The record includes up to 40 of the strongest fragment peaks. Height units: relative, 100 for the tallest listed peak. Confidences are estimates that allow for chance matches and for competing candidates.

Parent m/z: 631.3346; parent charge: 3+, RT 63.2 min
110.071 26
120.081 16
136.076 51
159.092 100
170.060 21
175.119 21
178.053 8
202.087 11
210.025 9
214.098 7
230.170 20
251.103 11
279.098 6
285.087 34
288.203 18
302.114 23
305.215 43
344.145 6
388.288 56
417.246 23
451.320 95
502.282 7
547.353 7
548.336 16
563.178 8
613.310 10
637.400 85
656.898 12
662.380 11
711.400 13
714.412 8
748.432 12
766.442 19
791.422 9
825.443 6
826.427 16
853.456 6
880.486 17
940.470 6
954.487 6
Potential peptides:
#1 WDYDK(+304.21)NEWK(+304.21) (almost certain)
Chemical formula: C76[13C]14H128N16[15N]4O24 | Calculated mass: 1890.9761 Da | Precursor error: +3.1 ppm | Cleavages seen: 8 of 8 | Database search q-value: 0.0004 | Protein match: Cytochrome c oxidase subunit 4 isoform 1, mitochondrial (Cox4i1, P19783) | Organism: Mus musculus | Precursor neutral mass: 1890.982 Da
Ion assignments:
110.071 26 n/a
120.081 16 n/a
136.076 51 immonium Y
159.092 100 immonium W
170.060 21 n/a
175.119 21 n/a
178.053 8 n/a
202.087 11 n/a
210.025 9 n/a
214.098 7 n/a
230.170 20 n/a
251.103 11 DY-CO internal
279.098 6 DY internal
285.087 34 n/a
288.203 18 n/a
302.114 23 b2
305.215 43 intact tag
344.145 6 n/a
388.288 56 n/a
417.246 23 n/a
451.320 95 y1
502.282 7 n/a
547.353 7 K(+304.21)N internal
548.336 16 DK(+304.21) internal
563.178 8 n/a
613.310 10 n/a
637.400 85 y2
656.898 12 y5^2
662.380 11 DK(+304.21)N internal
711.400 13 YDK(+304.21) internal
714.412 8 y6^2
748.432 12 y3-H2O
766.442 19 y3
791.422 9 DK(+304.21)NE internal
825.443 6 YDK(+304.21)N internal
826.427 16 DYDK(+304.21) internal
853.456 6 y8^2
880.486 17 y4
940.470 6 n/a
954.487 6 n/a

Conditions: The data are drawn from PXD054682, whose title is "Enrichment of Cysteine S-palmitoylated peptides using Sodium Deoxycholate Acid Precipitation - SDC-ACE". The study's record names Acyrthosiphon pisum and Mus musculus. The protease used was trypsin. Fragmentation | HCD.